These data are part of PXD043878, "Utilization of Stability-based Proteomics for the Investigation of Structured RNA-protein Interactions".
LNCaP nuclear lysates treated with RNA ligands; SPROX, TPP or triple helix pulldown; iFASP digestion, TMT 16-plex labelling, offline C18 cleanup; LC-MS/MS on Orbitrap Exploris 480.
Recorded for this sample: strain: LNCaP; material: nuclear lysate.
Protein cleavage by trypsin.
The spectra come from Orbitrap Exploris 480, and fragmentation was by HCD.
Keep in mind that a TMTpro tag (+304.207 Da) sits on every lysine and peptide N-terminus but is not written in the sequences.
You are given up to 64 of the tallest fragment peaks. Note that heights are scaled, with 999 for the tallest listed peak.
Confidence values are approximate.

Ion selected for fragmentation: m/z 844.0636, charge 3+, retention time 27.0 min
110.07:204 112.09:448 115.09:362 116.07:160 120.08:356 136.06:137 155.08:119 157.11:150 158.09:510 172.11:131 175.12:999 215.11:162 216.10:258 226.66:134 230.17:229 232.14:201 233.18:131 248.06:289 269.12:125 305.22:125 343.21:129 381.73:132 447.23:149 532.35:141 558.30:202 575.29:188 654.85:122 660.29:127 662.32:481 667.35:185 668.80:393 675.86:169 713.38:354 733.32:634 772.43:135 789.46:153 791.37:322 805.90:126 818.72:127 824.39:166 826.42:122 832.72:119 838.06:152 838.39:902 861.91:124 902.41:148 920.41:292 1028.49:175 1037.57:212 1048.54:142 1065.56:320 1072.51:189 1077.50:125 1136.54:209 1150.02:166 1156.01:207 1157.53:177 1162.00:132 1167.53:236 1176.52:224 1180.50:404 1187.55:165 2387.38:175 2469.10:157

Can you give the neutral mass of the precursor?
The value is 2529.169 Da, the product of (m/z − 1.00728) and 3.

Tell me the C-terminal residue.
Arginine (R).

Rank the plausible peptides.
ARQEFEERMEEESQSQGR 99%

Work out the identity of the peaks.
175.12: y1; 232.14: y2; 447.23: y4; 575.29: y5; 662.32: y6; 791.37: y7; 920.41: y8; 668.80: y11++; 733.32: y12++; 532.35: b2; 789.46: b4; 1065.56: b6; 675.86: b8++; 805.90: b10++; 157.11: y1-H2O; 158.09: y1-NH3; 215.11: y2-NH3; 660.29: y11-NH3++; 772.43: b4-NH3; 1048.54: b6-NH3; 667.35: b8-NH3++; 861.91: b11-NH3++; 1037.57: a6; 838.06: prec-H2O+++; 838.39: prec-NH3+++; 216.10: int SQ; 112.09: Imm-R-NH3; 120.08: Imm-F; 305.22: intact tag

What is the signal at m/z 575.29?
What appears at m/z 575.29 is y5, namely the last 5 residues (QSQGR), charge 1+.

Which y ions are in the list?
y1, y2, y4, y5, y6, y7, y8, y11 and y12.

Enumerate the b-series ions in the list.
b2, b4, b6, b8 and b10.